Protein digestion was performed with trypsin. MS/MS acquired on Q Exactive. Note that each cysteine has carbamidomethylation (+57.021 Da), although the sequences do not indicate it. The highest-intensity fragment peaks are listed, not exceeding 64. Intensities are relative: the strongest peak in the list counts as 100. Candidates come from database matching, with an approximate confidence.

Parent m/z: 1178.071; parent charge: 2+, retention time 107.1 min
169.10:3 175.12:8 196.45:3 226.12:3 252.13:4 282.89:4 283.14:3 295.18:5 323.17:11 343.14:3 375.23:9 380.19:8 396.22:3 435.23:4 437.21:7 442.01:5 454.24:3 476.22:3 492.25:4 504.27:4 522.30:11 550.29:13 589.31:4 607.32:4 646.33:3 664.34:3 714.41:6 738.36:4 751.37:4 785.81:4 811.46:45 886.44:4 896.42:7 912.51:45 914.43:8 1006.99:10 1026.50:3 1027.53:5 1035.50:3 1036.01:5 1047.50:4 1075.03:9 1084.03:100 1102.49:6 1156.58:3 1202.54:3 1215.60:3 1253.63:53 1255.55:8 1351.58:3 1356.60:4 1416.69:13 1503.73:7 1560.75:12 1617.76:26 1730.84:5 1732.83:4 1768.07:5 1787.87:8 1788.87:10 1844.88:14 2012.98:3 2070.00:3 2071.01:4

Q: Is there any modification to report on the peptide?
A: No reportable modification.

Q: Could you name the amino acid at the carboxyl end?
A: Arginine (R).

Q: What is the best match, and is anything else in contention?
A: {"GMPGPAGGLGGSYPEDTPPIETVR": "very strong, 99%"}

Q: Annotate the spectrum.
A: 169.10 -> int(PA); 175.12 -> y1; 226.12 -> int(GPA); 252.13 -> int(PGP); 283.14 -> int(GPAG); 323.17 -> int(PGPA); 343.14 -> b4; 375.23 -> y3; 380.19 -> int(PGPAG); 396.22 -> int(PAGGL); 437.21 -> int(PGPAGG); 504.27 -> y4; 714.41 -> y6; 738.36 -> b9; 811.46 -> y7; 912.51 -> y8; 914.43 -> y18-NH3^2; 1006.99 -> y20^2; 1026.50 -> y21-H2O^2; 1027.53 -> y9; 1035.50 -> y21^2; 1036.01 -> y21^2+i; 1075.03 -> y22-H2O^2; 1084.03 -> y22^2; 1102.49 -> b13; 1156.58 -> y10; 1253.63 -> y11; 1416.69 -> y12; 1503.73 -> y13; 1560.75 -> y14; 1617.76 -> y15; 1730.84 -> y16; 1787.87 -> y17; 1788.87 -> y17+i; 1844.88 -> y18; 2012.98 -> y20; 2070.00 -> y21; 2071.01 -> y21+i

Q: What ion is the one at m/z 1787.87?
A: m/z 1787.87 corresponds to y17, i.e. the last 17 residues (GLGGSYPEDTPPIETVR), charge 1+.

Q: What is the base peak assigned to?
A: m/z 1084.03 is assigned as y22^2, that is, the last 22 residues (PGPAGGLGGSYPEDTPPIETVR), charge 2+.

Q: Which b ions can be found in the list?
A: b4, b9 and b13.